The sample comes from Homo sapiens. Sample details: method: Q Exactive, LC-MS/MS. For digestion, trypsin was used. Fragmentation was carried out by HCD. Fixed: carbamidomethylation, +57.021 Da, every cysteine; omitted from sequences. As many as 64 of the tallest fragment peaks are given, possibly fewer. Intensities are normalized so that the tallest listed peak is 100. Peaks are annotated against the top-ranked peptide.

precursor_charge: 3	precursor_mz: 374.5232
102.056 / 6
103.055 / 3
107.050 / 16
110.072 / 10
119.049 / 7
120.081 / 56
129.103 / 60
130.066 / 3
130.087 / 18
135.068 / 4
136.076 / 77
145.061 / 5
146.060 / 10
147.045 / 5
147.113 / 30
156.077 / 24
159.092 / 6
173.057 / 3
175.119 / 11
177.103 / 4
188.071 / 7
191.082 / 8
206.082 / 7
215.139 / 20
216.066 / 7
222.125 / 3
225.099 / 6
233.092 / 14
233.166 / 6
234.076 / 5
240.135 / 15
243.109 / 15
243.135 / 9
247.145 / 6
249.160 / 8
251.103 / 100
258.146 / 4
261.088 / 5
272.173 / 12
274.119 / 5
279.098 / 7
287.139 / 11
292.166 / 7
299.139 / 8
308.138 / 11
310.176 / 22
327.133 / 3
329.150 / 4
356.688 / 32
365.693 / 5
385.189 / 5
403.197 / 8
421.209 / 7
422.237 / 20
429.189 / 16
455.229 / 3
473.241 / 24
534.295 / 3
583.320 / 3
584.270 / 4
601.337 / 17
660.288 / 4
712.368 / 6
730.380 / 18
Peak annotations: y1 +K 147.113, y2 +Y 310.176, y3 +Y 473.241, y4 +K 601.337, y5 +E 730.380, y5++ 365.693, y6++ +L 422.237, b2 +DY 279.098, y1-H2O 129.103, y1-NH3 130.087, y2-H2O 292.166, y3-H2O 455.229, y5-H2O 712.368, y5-H2O++ 356.688, b2-H2O 261.088, a2 251.103, int(LE-CO) 215.139, int(EK-H2O) 240.135, int(LE) 243.135, int(EK) 258.146, int(YY-CO) 299.139, int(YY) 327.133, int(EKY-H2O) 403.197, int(EKY) 421.209, int(YLEK) 534.295, int(EKYY) 584.270, imm. E 102.056, imm. Y 136.076
Rank 1: DYLEKYYK, firm, 99%
Share of listed intensity explained: 62%
Protein: Nicotinamide N-methyltransferase (NNMT, P40261)
Residues whose order the peaks leave open: D1-Y2